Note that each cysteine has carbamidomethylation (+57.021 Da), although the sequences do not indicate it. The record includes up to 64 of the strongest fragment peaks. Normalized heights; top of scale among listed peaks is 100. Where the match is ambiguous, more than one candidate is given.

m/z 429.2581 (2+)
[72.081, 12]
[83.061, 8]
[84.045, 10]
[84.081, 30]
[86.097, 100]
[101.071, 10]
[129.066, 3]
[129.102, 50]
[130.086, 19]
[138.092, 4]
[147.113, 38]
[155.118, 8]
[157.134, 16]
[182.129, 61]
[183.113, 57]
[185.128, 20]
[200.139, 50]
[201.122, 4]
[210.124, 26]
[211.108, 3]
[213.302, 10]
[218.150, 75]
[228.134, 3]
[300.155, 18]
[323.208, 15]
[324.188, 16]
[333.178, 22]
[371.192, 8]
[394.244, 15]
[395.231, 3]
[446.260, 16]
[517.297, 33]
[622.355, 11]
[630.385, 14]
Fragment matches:
147.113	y1
218.150	y2
333.178	y3
446.260	y4
517.297	y5
630.385	y6
228.134	b2
129.102	y1-H2O
130.086	y1-NH3
201.122	y2-NH3
210.124	b2-H2O
211.108	b2-NH3
323.208	b3-H2O
324.188	b3-NH3
394.244	b4-H2O
395.231	b4-NH3
622.355	b6-H2O
101.071	a1
200.139	a2
157.134	internal LA-CO
185.128	internal LA
300.155	internal ALD
371.192	internal ALDA
72.081	immonium V
84.045	immonium Q-NH3
84.081	immonium K-NH3
86.097	immonium L/I
Best match: QVLALDAK - 99%
Elemental formula: C38H68N10O12; Bonds covered: 6 of 7; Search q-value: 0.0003; From protein: Succinate--CoA ligase [ADP-forming] subunit beta (sucC, N0BB48); Residues: 207-214; Order not shown by the fragments: Q1-V2

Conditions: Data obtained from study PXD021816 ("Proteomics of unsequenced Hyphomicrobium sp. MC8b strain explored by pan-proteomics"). Sample: Hyphomicrobium sp. MC8b. Experimental condition: strain: MC8b; material: cells; medium: mineral minimal medium; time: exponential phase; genome: PRJEB40967. The digest was prepared with trypsin. Mass spectrometer: Q Exactive HF.